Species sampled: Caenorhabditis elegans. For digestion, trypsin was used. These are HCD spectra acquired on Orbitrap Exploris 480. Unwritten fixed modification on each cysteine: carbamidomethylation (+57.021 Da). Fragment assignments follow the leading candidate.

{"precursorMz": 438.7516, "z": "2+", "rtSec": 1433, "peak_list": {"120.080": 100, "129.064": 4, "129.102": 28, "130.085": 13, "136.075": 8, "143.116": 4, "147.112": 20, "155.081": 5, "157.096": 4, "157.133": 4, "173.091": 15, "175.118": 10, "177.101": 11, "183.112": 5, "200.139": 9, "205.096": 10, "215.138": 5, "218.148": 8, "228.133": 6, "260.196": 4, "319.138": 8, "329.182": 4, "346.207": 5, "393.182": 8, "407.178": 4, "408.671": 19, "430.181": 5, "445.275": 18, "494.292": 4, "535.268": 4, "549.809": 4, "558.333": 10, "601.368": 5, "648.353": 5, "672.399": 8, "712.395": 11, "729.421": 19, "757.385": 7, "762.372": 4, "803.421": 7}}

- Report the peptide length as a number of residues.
  A total of 8 residues.

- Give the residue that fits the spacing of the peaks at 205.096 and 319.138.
  The distance between the peaks is 114.042, which fits the residue mass of asparagine (N), 114.043.

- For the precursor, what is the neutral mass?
  875.489 Da = 2 × (m/z − 1.00728).

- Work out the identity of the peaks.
  y1 (147.11), y2 (218.15), y3 (346.21), y4 (445.28), y6 (672.40), y7 (729.42), b2 (205.10), b3 (319.14), y1-H2O (129.10), y1-NH3 (130.09), y2-H2O (200.14), y3-NH3 (329.18), y7-NH3 (712.40), a2 (177.10), NI internal (228.13), F immonium (120.08)

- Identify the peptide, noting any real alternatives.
  FGNIVQAK
Estimated probability: 0.99